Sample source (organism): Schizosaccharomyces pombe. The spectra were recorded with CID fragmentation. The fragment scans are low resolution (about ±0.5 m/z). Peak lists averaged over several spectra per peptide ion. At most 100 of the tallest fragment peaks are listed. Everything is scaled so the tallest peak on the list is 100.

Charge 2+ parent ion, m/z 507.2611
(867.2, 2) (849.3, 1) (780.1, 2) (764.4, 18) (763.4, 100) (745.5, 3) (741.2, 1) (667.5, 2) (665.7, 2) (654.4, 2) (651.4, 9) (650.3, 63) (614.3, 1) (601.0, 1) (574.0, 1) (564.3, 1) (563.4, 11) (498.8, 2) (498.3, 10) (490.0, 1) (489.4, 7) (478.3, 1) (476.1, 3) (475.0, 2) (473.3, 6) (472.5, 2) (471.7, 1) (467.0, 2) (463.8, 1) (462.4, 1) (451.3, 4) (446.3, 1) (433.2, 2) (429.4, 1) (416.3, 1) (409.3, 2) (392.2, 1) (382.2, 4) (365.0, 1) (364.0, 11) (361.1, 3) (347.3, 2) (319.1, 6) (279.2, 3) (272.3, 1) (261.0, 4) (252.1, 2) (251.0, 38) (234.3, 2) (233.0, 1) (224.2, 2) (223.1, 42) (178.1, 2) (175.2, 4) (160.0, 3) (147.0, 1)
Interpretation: SYISSELSK, 99%
Mods: none
Chemical formula: C44H72N10O17
Calculated mass: 1012.5077 Da
Intensity explained: 79%
Bonds covered: 5 of 8
Protein's organism: Schizosaccharomyces pombe
Peak assignments:
223.1 → a2
234.3 → y2
251.0 → b2
364.0 → b3
365.0 → b3 M+1
382.2 → y7(2+)
451.3 → b4
476.1 → y4
498.3 → precursor-H2O(2+)
563.4 → y5
564.3 → y5 M+1
650.3 → y6
651.4 → y6 M+1
745.5 → y7-H2O
763.4 → y7
764.4 → y7 M+1